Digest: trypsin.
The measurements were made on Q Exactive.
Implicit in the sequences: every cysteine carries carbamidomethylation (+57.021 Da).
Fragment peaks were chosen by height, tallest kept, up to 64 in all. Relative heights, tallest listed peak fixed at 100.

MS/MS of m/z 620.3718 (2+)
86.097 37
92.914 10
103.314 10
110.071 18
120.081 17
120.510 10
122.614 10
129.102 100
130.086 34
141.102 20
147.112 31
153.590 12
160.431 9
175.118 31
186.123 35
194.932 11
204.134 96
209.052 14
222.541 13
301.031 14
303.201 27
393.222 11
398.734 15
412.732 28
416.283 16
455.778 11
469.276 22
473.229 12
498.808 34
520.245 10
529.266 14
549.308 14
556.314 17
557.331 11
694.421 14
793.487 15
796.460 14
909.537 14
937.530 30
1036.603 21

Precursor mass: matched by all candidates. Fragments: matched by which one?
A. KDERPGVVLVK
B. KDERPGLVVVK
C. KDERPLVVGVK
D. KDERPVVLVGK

D

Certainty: 99%
Fragment ions: y(1) at 147.112 | y(2) at 204.134 | y(3) at 303.201 | y(4) at 416.283 | y(9)++ at 498.808 | y(10)++ at 556.314 | b(4) at 529.266 | b(7)++ at 412.732 | b(8) at 937.530 | b(8)++ at 469.276 | b(9) at 1036.603 | y(1)-H2O at 129.102 | y(1)-NH3 at 130.086 | y(2)-H2O at 186.123 | imm(L/I) at 86.097